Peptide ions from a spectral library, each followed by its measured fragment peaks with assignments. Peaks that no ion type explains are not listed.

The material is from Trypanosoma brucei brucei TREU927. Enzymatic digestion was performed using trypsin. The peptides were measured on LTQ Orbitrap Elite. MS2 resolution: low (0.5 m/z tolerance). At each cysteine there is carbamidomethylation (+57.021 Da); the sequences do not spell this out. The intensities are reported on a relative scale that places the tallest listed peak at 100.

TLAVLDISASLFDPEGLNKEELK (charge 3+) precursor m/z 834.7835
286.14; 10% <b3>
385.33; 8% <b4>
498.42; 5% <b5>
613.45; 5% <b6>
709.97; 9% <y12^2+>
810.23; 19% <y14^2+>
845.62; 10% <y15^2+>
889.18; 50% <y16^2+>
945.44; 15% <y17^2+>
1003.38; 79% <y18^2+>
1059.84; 100% <y19^2+ or y9>
1109.45; 41% <y20^2+>
1144.93; 79% <y21^2+>
1156.78; 9% <y10>
1157.61; 5% <y10 isotope>
Estimated confidence: 99%

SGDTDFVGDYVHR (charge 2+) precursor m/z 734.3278
312.14; 9% <y2>
333.28; 4% <a4>
361.21; 6% <b4>
411.26; 10% <y3>
458.23; 10% <b5-H2O>
476.24; 13% <b5>
496.89; 8% <y8^2+>
574.36; 41% <y4>
575.36; 11% <y4 isotope>
605.08; 34% <y10^2+>
623.29; 17% <b6>
689.42; 10% <y5>
694.44; 6% <a7>
704.35; 16% <b7-H2O>
705.37; 6% <b7-H2O isotope>
722.39; 18% <b7>
723.32; 4% <b7 isotope>
725.53; 36% <parent-H2O^2+>
746.39; 100% <y6>
747.40; 24% <y6 isotope>
845.47; 50% <y7>
846.50; 20% <y7 isotope>
876.41; 4% <b9-H2O>
894.49; 8% <b9>
992.52; 28% <y8>
993.55; 12% <y8 isotope>
1107.67; 9% <y9>
1108.67; 4% <y9 isotope>
1293.61; 7% <b12>
1294.68; 5% <b12 isotope>
Estimated confidence: 99%

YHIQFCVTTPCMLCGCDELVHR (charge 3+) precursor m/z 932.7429
301.09; 21% <b2>
312.12; 8% <y2>
411.30; 10% <y3>
414.22; 14% <b3>
542.35; 7% <b4>
573.60; 7% <y9^2+>
653.56; 12% <y5>
824.19; 63% <y13^2+>
874.67; 12% <y14^2+>
878.71; 19% <y21^3+>
897.53; 7% <b14-H2O^2+>
948.59; 7% <b7>
985.55; 27% <y8>
1049.76; 8% <b8>
1054.79; 21% <y17^2+>
1128.25; 54% <y18^2+>
1132.63; 10% <b9-H2O>
1145.63; 18% <y9>
1146.52; 14% <y9 isotope>
1150.60; 19% <b9>
1151.78; 7% <b9 isotope>
1192.31; 33% <y19^2+>
1248.80; 100% <y20^2+>
1258.61; 8% <y10>
1311.65; 9% <b21^2+>
1646.88; 18% <y13>
1647.71; 10% <y13 isotope>
Estimated confidence: 99%

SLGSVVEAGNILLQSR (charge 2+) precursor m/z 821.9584
262.13; 17% <y2>
390.15; 32% <y3>
391.20; 8% <y3 isotope>
426.23; 25% <b5-H2O>
444.17; 8% <b5>
503.32; 69% <y4>
504.31; 8% <y4 isotope>
525.32; 16% <b6-H2O>
616.39; 65% <y5>
617.43; 13% <y5 isotope>
654.34; 20% <b7-H2O>
725.48; 20% <b8-H2O>
729.58; 18% <y6>
743.44; 14% <b8>
800.32; 11% <b9>
843.60; 24% <y7>
844.54; 8% <y7 isotope>
900.59; 100% <y8>
901.63; 27% <y8 isotope>
914.45; 7% <b10>
954.63; 7% <y9-NH3>
971.57; 56% <y9>
972.63; 12% <y9 isotope>
1027.56; 27% <b11>
1028.59; 7% <b11 isotope>
1100.67; 70% <y10>
1101.70; 24% <y10 isotope>
1122.65; 15% <b12-H2O>
1199.78; 53% <y11>
1200.77; 21% <y11 isotope>
1235.75; 11% <b13-H2O>
1253.75; 16% <b13>
1254.86; 9% <b13 isotope>
1381.77; 14% <b14>
Estimated confidence: 99%